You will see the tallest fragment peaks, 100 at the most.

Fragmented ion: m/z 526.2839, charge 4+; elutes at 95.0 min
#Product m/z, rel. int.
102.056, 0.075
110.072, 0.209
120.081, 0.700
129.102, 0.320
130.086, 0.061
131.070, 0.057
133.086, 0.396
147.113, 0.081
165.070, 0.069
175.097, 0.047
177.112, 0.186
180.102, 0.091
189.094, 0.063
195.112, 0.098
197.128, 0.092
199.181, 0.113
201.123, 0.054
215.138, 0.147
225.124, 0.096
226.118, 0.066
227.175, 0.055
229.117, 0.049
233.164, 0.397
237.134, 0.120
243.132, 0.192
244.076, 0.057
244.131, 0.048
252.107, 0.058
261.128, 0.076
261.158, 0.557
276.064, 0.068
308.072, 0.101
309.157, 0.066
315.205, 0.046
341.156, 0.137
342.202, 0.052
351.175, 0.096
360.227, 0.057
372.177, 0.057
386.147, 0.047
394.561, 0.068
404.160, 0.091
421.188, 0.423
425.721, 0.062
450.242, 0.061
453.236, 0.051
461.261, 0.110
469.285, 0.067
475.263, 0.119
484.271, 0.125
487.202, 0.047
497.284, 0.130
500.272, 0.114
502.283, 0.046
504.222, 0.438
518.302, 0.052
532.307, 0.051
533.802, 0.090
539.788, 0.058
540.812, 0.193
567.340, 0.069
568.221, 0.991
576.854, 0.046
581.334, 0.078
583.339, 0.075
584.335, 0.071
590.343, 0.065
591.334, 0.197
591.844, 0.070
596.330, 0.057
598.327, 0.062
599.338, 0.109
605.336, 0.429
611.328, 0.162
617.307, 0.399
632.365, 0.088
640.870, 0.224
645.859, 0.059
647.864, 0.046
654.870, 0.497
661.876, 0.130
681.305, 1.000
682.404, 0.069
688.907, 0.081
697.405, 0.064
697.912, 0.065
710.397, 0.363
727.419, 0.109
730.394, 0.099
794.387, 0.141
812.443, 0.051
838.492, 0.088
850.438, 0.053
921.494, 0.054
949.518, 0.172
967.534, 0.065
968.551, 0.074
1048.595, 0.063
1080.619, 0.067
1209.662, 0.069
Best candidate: FLVHNVKELEVLLM[Oxidation]C[Carbamidomethyl]NK, confident, 99%
Monoisotopic mass: 2101.1064 Da | Share of listed intensity explained: 73% | From protein: Large ribosomal subunit protein eL32 (RPL32, P62910) | Organism: Homo sapiens | Measured neutral mass: 2101.106 Da | Stretches of unproven order: F1-L2
Ion assignments:
ion	m/z
immonium E	102.056
immonium H	110.072
immonium F	120.081
y1-H2O	129.102
y1-NH3	130.086
y1	147.113
internal LL-CO	199.181
internal EV-CO	201.123
internal EL-CO	215.138
internal EL-H2O	225.124
internal LL	227.175
internal EV	229.117
a2	233.164
internal VH	237.134
internal EL	243.132
y2-NH3	244.131
internal HN	252.107
internal LM[Oxidation]	261.128
b2	261.158
internal M[Oxidation]C[Carbamidomethyl]	308.072
y5-CH4SO++	309.157
y5++	341.156
internal LEV	342.202
internal VHN	351.175
b3	360.227
internal ELE	372.177
y3-NH3	404.160
y3	421.188
internal VHNV	450.242
b8-H2O++	475.263
b8++	484.271
b4	497.284
internal KELE	500.272
y4-CH4SO	504.222
b9-NH3++	532.307
b9++	540.812
y4	568.221
b10-H2O++	596.330
b10++	605.336
b5	611.328
y5-CH4SO	617.307
b11-H2O++	645.859
b11++	654.870
y5	681.305
a6	682.404
b6	710.397
y6-CH4SO	730.394
y6	794.387
b7	838.492
b15++	921.494
b8-H2O	949.518
b8	967.534
b9	1080.619
b10	1209.662

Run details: This one is from Homo sapiens. Conditions of this sample: strain: HCT116; material: cells; health: colon carcinoma; treatment: untreated; dose: 0 M; time: 0 min; extract: di-Gly peptide enrichment of TUBE-captured ubiquitylated proteins. Digestion: trypsin. The peptides were measured on Q Exactive.